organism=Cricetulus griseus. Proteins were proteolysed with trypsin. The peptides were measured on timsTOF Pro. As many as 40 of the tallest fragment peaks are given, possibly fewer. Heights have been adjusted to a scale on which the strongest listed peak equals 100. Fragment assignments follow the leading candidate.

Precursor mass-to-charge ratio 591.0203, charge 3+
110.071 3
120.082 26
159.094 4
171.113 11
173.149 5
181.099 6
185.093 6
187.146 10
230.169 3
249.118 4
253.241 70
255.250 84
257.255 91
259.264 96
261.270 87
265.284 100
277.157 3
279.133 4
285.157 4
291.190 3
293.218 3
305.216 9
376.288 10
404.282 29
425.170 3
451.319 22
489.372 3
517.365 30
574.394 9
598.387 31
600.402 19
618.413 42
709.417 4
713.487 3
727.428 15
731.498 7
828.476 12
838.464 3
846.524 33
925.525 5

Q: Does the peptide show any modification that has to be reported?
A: Yep: a TMTpro tag on the N-terminus and a TMTpro tag on K10.

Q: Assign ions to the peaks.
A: 120.082 F immonium, 305.216 whole tag, 376.288 a1, 404.282 b1, 451.319 y1, 489.372 a2, 517.365 b2, 598.387 y2, 600.402 b3-H2O, 618.413 b3, 709.417 y3-H2O, 713.487 b4-H2O, 727.428 y3, 731.498 b4, 828.476 y4, 846.524 b5, 925.525 y5

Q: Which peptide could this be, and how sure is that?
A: (+304.21)-VLTIDPTEFK(+304.21)
Estimated confidence: firm, 99%
Next best: none close

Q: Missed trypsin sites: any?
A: No, none.